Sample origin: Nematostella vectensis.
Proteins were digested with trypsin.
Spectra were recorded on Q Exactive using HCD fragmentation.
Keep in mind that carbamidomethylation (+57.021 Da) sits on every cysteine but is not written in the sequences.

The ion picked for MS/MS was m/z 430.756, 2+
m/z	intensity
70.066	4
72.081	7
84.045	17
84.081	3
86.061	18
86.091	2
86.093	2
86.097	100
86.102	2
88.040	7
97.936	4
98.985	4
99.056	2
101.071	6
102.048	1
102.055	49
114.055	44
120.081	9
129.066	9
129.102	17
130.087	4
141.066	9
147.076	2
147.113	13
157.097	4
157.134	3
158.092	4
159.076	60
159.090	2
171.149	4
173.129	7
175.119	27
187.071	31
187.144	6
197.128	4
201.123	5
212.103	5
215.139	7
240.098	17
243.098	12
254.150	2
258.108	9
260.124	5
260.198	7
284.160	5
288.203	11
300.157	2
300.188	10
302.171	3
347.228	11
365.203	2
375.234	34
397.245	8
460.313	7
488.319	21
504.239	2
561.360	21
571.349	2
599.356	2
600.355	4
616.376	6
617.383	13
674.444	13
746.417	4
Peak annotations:
K-NH3 immonium	84.081
L/I immonium	86.097
a1	88.040
y1-H2O	129.102
y1-NH3	130.087
y1	147.113
a2	159.076
b2	187.071
y2	260.198
internal-TLS-H2O	284.160
b3	300.157
internal-TLS	302.171
y3	347.228
y4	460.313
y5	561.360
y6	674.444
Candidate: DALTLSIK
Confidence: 99%
Calculated mass: 859.5015 Da; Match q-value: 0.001; Protein: Proteasome subunit alpha type-4 (NEMVEDRAFT_v1g148426, A7T700); Position in protein: 84-91; Precursor neutral mass: 859.497 Da; Order not shown by the fragments: D1-A2